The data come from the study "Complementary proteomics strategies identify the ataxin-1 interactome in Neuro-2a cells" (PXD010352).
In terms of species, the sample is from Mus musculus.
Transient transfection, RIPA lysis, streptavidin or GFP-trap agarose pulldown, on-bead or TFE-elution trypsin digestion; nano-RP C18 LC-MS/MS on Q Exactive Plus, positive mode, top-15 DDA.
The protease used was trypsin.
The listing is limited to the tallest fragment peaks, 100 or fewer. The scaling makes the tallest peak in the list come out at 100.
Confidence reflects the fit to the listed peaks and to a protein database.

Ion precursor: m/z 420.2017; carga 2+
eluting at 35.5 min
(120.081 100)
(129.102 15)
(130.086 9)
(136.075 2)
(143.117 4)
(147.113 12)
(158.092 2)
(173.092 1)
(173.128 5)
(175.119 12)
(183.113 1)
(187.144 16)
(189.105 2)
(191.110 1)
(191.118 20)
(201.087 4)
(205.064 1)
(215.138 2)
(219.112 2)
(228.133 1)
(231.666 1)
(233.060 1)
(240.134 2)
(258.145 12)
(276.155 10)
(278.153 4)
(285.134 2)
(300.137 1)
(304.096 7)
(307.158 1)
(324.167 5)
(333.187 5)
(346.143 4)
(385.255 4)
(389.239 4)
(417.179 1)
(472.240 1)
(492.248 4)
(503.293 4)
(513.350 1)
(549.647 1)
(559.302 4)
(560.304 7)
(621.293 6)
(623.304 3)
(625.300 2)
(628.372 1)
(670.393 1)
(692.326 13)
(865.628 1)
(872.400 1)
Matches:
#1 FAECLEK	99%
PTMs: none
Theoretical neutral mass: 838.3895 Da
Precursor error: -0.8 ppm
Bonds covered: 6 of 6
From protein: Serine/arginine repetitive matrix protein 1 (Srrm1, Q52KI8)
Taxon: Mus musculus
Precursor neutral mass: 838.389 Da
Marked peaks: [(120.08, "F immonium"), (129.10, "y1-H2O+"), (130.09, "y1-NH3+"), (147.11, "y1+"), (173.09, "int AE-CO"), (191.12, "a2+"), (201.09, "int AE"), (205.06, "int EC-CO"), (219.11, "b2+"), (233.06, "int EC"), (258.15, "y2-H2O+"), (276.16, "y2+"), (304.10, "int AEC"), (346.14, "int ECL"), (389.24, "y3+"), (417.18, "int AECL"), (492.25, "y4+"), (621.29, "y5+"), (692.33, "y6+")]